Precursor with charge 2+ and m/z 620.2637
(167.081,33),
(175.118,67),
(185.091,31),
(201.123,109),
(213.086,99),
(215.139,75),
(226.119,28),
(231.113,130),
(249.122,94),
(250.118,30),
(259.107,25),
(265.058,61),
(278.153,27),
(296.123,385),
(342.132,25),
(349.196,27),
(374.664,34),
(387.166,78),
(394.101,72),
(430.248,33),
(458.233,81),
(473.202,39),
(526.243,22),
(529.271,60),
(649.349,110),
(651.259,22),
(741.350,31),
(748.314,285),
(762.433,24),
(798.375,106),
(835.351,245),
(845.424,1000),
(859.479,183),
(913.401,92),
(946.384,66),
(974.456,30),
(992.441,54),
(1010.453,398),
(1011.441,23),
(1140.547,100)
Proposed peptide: EFQSPDEEMK
Match probability: 0.90
Alternative assignments: none
Mods: none
Calculated monoisotopic mass: 1238.5125 Da
Mass error: +0.3 ppm
Intensity explained: 21%
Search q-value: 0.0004
Protein's organism: Homo sapiens
Observed mass: 1238.513 Da
Stretches of unproven order: E1-Q3, D6-E8, M9-K10
Assignments: 249.122 (a2); 259.107 (b2-H2O); 278.153 (y2); 342.132 (int. PDE); 374.664 (y6^2); 387.166 (b3-H2O); 473.202 (y8-H2O^2); 651.259 (y5); 748.314 (y6); 835.351 (y7); 946.384 (y8-NH3)

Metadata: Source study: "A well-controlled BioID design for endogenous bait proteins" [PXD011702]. Taxon: Homo sapiens. The sample: strain: HCT116; material: cells; treatment: doxorubicin and biotin; dose: doxorubicin 1 µM; biotin 50 µM; time: 24 h; medium: McCoy's 5A with dialyzed FBS; extract: streptavidin enrichment of biotinylated proteins. For digestion, trypsin was used. The mass spectrometer was Q Exactive. Fragment peaks have been charge-reduced to 1+ wherever their charge could be determined.